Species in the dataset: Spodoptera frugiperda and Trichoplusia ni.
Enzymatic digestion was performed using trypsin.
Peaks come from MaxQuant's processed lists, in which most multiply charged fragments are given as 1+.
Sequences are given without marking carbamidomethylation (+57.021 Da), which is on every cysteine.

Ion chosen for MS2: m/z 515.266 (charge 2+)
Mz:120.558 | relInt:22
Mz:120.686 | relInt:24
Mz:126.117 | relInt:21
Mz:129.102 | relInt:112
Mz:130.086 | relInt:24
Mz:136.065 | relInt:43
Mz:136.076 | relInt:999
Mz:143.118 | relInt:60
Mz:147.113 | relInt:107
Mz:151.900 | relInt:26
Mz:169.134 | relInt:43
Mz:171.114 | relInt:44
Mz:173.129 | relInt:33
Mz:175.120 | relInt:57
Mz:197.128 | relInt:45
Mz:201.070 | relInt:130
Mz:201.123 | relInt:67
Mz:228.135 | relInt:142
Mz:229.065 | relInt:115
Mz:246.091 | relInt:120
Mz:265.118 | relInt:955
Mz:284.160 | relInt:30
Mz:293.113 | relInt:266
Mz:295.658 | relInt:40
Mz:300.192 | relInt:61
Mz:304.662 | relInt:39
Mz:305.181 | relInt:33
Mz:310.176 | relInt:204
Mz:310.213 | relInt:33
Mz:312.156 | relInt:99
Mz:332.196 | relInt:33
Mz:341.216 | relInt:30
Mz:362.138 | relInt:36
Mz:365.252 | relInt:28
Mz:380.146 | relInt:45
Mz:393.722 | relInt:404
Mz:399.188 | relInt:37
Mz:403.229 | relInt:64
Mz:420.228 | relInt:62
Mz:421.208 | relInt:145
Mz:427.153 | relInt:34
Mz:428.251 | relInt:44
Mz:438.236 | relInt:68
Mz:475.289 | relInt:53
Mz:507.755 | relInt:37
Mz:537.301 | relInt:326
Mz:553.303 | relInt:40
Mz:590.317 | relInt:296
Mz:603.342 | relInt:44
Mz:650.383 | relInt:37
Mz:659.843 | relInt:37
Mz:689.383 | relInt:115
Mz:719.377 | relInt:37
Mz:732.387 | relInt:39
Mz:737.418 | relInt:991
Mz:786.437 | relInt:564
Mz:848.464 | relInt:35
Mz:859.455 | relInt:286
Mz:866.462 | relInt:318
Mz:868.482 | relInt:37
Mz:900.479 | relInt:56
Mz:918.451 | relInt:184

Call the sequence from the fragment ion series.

Precursor m/z 515.266 at 2+ works out to 1028.517 Da neutral mass.

y series | from C-terminus | start H2O + H+ (19.018):
y1 147.113: +128.095 = K
y2 310.176: +163.063 = Y
y3 438.236: +128.060 = Q
y4 537.301: +99.065 = V
y5 650.383: +113.082 = L/I
y6 737.418: +87.035 = S
y7 866.462: +129.044 = E
Delta (MH+ - last y): 163.06 = Y

Reading the b ions from the N-terminus, with a proton (1.007) as the start:
b2 293.113: +292.106 = maybe E + Y; order not shown
b3 380.146: +87.033 = S

YESIVQYK matches; calculated mass 1028.518 Da. Note that the steps do not separate L from I.

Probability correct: 99%
Annotation: 129.102 = y1-H2O, 130.086 = y1-NH3, 136.076 = imm(Y), 147.113 = y1, 173.129 = internal-SI-CO, 201.123 = internal-SI, 228.135 = internal-VQ, 265.118 = a2, 293.113 = b2, 300.192 = internal-SIV, 310.176 = y2, 341.216 = internal-IVQ, 362.138 = b3-H2O, 380.146 = b3, 421.208 = y3-NH3, 428.251 = internal-SIVQ, 438.236 = y3, 537.301 = y4, 650.383 = y5, 737.418 = y6, 866.462 = y7